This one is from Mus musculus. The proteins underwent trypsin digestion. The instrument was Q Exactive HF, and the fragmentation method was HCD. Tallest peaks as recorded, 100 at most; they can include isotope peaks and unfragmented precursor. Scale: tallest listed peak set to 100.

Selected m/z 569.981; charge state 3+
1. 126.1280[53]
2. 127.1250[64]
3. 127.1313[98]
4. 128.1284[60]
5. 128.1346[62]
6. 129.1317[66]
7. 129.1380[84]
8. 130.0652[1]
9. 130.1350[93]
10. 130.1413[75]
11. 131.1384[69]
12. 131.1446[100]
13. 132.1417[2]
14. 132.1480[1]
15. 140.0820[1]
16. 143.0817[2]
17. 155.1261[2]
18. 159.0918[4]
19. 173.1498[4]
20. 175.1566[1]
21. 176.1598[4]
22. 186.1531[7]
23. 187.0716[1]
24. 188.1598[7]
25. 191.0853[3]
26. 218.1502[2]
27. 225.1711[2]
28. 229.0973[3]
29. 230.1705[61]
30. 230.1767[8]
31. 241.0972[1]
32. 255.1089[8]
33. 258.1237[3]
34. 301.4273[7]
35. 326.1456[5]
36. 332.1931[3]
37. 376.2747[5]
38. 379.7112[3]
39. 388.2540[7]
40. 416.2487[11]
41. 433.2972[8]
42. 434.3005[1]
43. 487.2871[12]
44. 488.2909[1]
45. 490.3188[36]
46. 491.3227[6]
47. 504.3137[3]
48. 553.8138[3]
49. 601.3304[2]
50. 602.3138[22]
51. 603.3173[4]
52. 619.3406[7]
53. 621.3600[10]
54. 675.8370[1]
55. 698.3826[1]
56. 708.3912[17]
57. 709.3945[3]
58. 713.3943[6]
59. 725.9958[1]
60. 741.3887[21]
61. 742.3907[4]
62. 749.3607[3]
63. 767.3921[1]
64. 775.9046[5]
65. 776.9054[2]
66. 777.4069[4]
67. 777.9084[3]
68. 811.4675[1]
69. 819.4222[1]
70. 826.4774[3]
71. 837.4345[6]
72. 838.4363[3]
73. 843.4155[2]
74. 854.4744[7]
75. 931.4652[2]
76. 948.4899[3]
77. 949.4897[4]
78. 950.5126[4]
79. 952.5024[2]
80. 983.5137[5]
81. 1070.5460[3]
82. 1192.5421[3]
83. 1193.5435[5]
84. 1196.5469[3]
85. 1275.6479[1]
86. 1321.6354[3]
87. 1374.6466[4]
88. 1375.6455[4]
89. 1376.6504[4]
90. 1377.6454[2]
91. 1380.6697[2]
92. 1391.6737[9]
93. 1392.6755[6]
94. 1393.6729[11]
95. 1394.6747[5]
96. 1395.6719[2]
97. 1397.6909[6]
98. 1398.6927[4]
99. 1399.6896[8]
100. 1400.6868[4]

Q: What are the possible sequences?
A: [TMT6plex]-WADRLESMGGK[TMT6plex]
Conf.: 0.99

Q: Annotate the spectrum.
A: 126.1280 [reporter], 127.1250 [reporter], 127.1313 [reporter], 128.1284 [reporter], 128.1346 [reporter], 129.1317 [reporter], 129.1380 [reporter], 130.1350 [reporter], 130.1413 [reporter], 131.1384 [reporter], 131.1446 [reporter], 132.1417 [reporter M+1], 132.1480 [reporter M+1], 159.0918 [imm(W)], 187.0716 [AD internal], 230.1705 [tag ion], 376.2747 [y1], 379.7112 [b4 2+], 388.2540 [a1], 416.2487 [b1], 433.2972 [y2], 434.3005 [y2 M+1], 487.2871 [b2], 488.2909 [b2 M+1], 490.3188 [y3], 491.3227 [y3 M+1], 553.8138 [y8 2+], 602.3138 [b3], 603.3173 [b3 M+1], 621.3600 [y4], 708.3912 [y5], 709.3945 [y5 M+1], 741.3887 [b4-NH3], 742.3907 [b4-NH3 M+1], 819.4222 [y6-H2O], 837.4345 [y6], 838.4363 [y6 M+1], 854.4744 [b5-NH3], 950.5126 [y7], 983.5137 [b6-NH3], 1070.5460 [b7-NH3]

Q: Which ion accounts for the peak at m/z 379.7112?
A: Ion b4 2+ is the peak at m/z 379.7112: the first 4 residues (WADR), charge 2+.

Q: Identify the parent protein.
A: Activity-regulated cytoskeleton-associated protein (Arc, Q9WV31), residues 126 to 136.

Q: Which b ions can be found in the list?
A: b1, b2, b3 and b4.

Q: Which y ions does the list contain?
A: y1, y2, y3, y4, y5, y6, y7 and y8.